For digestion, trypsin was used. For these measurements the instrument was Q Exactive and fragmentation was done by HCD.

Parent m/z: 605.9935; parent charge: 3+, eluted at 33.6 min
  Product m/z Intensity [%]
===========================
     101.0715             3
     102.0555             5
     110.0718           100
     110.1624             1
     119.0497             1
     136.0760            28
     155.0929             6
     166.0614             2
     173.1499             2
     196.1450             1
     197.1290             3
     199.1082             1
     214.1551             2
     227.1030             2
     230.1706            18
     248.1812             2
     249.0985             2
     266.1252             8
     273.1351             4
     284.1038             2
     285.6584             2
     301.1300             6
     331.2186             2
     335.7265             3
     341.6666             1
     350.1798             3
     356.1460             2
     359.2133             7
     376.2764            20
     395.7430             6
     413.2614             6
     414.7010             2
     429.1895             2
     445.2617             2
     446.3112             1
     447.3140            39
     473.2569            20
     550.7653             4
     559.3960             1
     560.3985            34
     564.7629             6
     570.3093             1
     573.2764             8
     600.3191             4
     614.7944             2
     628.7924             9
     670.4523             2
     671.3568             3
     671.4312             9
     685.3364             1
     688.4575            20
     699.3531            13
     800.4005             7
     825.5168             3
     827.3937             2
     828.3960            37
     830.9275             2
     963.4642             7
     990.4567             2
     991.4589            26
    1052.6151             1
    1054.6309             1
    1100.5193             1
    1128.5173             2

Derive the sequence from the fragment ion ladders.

The precursor at m/z 605.9935 with charge 3+ has a neutral mass of 1814.959 Da.

y fragments, read from the C-terminus, starting with one water and one proton (19.018):
y1 376.2764: +357.2586 = K(+229.16)
y2 447.3140: +71.0376 = A
y3 560.3985: +113.0845 = L/I
y4 688.4575: +128.0590 = Q
y5 825.5168: +137.0593 = H
Final y -> MH+: 990.45 = an unresolved gap

b series, reading in from the N-terminus, initial value a proton (1.007):
b1 359.2133: +358.2060 = E with the terminal +229.16
b2 473.2569: +114.0436 = N
b3 570.3093: +97.0524 = P
b4 699.3531: +129.0438 = E
b5 828.3960: +129.0429 = E
b6 991.4589: +163.0629 = Y
b7 1128.5173: +137.0584 = H

The spectrum matches [+229.1629]-ENPEEYHQIAK[+229.1629], whose calculated mass is 1814.957 Da. Telling L from I takes more than these masses.

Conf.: 0.99
Fragment annotation:
imm Q: 101.0715
imm E: 102.0555
imm H: 110.0718
imm Y: 136.0760
int. PE-CO: 199.1082
int. PE: 227.1030
cleaved tag: 230.1706
int. HQ: 266.1252
int. YH-CO: 273.1351
int. YH: 301.1300
a1: 331.2186
int. PEE: 356.1460
b1: 359.2133
y1: 376.2764
y5^2+: 413.2614
int. YHQ: 429.1895
a2: 445.2617
y2: 447.3140
b2: 473.2569
y3: 560.3985
b7^2+: 564.7629
b3: 570.3093
parent-NH3^3+: 600.3191
b8^2+: 628.7924
a4: 671.3568
y4-NH3: 671.4312
b9^2+: 685.3364
y4: 688.4575
b4: 699.3531
a5: 800.4005
y5: 825.5168
b5: 828.3960
a6: 963.4642
b6: 991.4589
a7: 1100.5193
b7: 1128.5173